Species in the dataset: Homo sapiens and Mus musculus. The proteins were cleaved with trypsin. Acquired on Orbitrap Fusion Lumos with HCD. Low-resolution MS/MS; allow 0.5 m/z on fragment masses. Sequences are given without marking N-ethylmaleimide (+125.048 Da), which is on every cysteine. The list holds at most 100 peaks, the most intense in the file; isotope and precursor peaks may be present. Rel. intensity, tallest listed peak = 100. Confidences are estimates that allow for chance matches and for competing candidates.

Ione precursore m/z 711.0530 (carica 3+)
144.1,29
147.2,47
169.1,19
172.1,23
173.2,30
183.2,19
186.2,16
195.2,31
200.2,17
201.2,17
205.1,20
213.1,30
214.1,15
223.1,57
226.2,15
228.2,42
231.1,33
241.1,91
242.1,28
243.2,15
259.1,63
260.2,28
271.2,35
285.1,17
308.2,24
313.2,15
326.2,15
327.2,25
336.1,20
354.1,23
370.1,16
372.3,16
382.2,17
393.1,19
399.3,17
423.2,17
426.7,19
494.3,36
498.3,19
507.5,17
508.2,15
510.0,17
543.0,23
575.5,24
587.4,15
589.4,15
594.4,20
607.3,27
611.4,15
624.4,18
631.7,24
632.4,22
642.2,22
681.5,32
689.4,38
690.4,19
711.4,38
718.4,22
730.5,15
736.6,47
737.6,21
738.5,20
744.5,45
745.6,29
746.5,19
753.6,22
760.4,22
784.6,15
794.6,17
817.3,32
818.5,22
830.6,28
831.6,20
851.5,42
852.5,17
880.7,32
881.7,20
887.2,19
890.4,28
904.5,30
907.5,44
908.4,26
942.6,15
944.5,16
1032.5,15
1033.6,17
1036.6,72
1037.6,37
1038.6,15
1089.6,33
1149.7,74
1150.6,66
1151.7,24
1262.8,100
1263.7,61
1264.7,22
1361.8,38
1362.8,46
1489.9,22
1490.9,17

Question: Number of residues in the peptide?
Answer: 18 residues.

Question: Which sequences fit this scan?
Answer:
  [+42.0106]-ESIGNVQVLLEYHIAYLK	0.90

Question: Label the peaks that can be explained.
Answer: 144.1 = a1, 147.2 = y1, 172.1 = b1, 231.1 = a2, 241.1 = b2-H2O, 259.1 = b2, 260.2 = y2, 354.1 = b3-H2O, 372.3 = b3, 423.2 = y3, 494.3 = y4, 575.5 = y9(2+), 589.4 = y5-H2O, 607.3 = y5, 631.7 = y10(2+), 681.5 = y11(2+), 744.5 = y6, 880.7 = y15(2+), 907.5 = y7, 908.4 = y7 isotope, 1036.6 = y8, 1037.6 = y8 isotope, 1149.7 = y9, 1150.6 = y9 isotope, 1262.8 = y10, 1263.7 = y10 isotope, 1361.8 = y11, 1489.9 = y12, 1490.9 = y12 isotope

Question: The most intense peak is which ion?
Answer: The peak at m/z 1262.8 is assigned to y10, which represents the last 10 residues (LLEYHIAYLK), charge 1+.